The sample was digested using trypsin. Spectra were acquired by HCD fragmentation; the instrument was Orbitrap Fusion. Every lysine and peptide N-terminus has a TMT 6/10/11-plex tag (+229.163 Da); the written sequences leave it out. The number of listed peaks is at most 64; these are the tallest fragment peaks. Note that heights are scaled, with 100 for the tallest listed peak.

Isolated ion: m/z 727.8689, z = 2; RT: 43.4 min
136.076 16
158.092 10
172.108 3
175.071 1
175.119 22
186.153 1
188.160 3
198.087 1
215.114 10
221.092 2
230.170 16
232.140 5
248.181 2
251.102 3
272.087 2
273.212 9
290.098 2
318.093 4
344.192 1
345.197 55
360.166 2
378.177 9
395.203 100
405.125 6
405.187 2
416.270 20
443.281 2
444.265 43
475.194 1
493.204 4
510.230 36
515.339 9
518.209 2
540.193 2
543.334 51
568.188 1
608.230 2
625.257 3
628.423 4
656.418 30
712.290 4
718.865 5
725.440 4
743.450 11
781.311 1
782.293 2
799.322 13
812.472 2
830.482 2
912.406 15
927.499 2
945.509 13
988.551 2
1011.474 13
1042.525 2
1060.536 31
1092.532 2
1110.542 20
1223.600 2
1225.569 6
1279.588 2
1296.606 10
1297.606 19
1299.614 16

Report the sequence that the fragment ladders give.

Given a precursor m/z of 727.8689 and a charge of 2+, the neutral mass equals 1453.723 Da.

For the y series, read from the C-terminus and start from water plus a proton (19.018):
y1 175.119: +156.101 = R
y2 232.140: +57.021 = G
y3 395.203: +163.063 = Y
y4 510.230: +115.027 = D
y5 625.257: +115.027 = D
y6 712.290: +87.033 = S
y7 799.322: +87.032 = S
y8 912.406: +113.084 = L/I
y9 1011.474: +99.068 = V
y10 1110.542: +99.068 = V
What is left from the last y ion to MH+: 344.19 = D with the terminal +229.16

b series, reading in from the N-terminus, initial value a proton (1.007):
b1 345.197: +344.190 = D with the terminal +229.16
b2 444.265: +99.068 = V
b3 543.334: +99.069 = V
b4 656.418: +113.084 = L/I
b5 743.450: +87.032 = S
b6 830.482: +87.032 = S
b7 945.509: +115.027 = D
b8 1060.536: +115.027 = D
b9 1223.600: +163.064 = Y
Step from the final b ion to the whole peptide (MH+ - H2O): 213.12 = a mass that would fit G + R, or N + V

DVVLSSDDYGR, calculated mass 1453.725 Da, is the peptide that was matched. The steps do not tell L from I, so the letters chosen there are not shown by the ladders.

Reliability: 0.99
What each peak is:
ion	m/z
y(1)	175.119
y(2)	232.140
y(3)	395.203
y(4)	510.230
y(5)	625.257
y(6)	712.290
y(7)	799.322
y(8)	912.406
y(9)	1011.474
y(10)	1110.542
b(1)	345.197
b(2)	444.265
b(3)	543.334
b(4)	656.418
b(5)	743.450
b(6)	830.482
b(7)	945.509
b(8)	1060.536
b(9)	1223.600
y(1)-NH3	158.092
y(2)-NH3	215.114
y(3)-NH3	378.177
y(4)-NH3	493.204
y(5)-NH3	608.230
y(7)-H2O	781.311
y(7)-NH3	782.293
y(10)-H2O	1092.532
b(5)-H2O	725.440
b(6)-H2O	812.472
b(7)-H2O	927.499
b(8)-H2O	1042.525
a(2)	416.270
a(3)	515.339
a(4)	628.423
prec-H2O^2	718.865
internal SS	175.071
internal YG	221.092
internal SSD-H2O	272.087
internal SSD	290.098
internal SDD	318.093
internal SSDD	405.125
Imm-Y	136.076
whole tag	230.170